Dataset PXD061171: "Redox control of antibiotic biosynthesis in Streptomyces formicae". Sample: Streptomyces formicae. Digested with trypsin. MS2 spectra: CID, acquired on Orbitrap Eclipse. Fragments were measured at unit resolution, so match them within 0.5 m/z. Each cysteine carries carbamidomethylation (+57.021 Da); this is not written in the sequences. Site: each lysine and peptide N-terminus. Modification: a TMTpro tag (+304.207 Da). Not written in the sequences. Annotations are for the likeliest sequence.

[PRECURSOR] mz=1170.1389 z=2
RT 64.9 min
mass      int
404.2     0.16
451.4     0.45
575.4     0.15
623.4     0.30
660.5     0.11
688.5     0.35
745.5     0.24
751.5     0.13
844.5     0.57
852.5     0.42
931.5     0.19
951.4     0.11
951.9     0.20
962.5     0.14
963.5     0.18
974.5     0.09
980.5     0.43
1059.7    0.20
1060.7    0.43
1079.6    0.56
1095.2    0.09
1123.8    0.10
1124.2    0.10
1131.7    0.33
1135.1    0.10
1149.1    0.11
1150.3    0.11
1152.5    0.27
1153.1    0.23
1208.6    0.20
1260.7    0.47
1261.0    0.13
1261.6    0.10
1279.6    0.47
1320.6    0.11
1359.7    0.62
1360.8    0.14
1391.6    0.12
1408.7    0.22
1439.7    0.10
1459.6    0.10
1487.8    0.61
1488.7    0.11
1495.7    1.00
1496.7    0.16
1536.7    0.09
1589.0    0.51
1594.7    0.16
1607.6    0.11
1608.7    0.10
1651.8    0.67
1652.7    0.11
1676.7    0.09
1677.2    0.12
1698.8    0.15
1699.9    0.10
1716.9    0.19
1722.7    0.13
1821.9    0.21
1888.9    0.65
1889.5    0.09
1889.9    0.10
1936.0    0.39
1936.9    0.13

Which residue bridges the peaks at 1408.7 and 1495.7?
A residue mass of 87.0, that of serine (S), matches the observed gap of 87.0.

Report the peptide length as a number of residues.
Residue count: 17.

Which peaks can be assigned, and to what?
451.4 [y1], 623.4 [y3], 751.5 [y4], 852.5 [y5], 980.5 [y6], 1079.6 [y7], 1208.6 [y8], 1279.6 [y9], 1408.7 [y10], 1495.7 [y11], 1594.7 [y12], 1651.8 [y13], 1821.9 [y15], 1936.0 [y16], 404.2 [b1], 575.4 [b3], 688.5 [b4], 745.5 [b5], 844.5 [b6], 931.5 [b7], 1060.7 [b8], 1131.7 [b9], 1260.7 [b10], 1359.7 [b11], 1487.8 [b12], 1589.0 [b13], 1716.9 [b14], 1888.9 [b16], 962.5 [y6-H2O], 963.5 [y6-NH3], 1391.6 [y10-NH3], 660.5 [a4], 1360.8 [b11 M+1], 1488.7 [b12 M+1], 1496.7 [y11 M+1], 1652.7 [y13 M+1], 1936.9 [y16 M+1]

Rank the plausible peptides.
VNGLGVSEAEVQTQGDK [confident, 99%]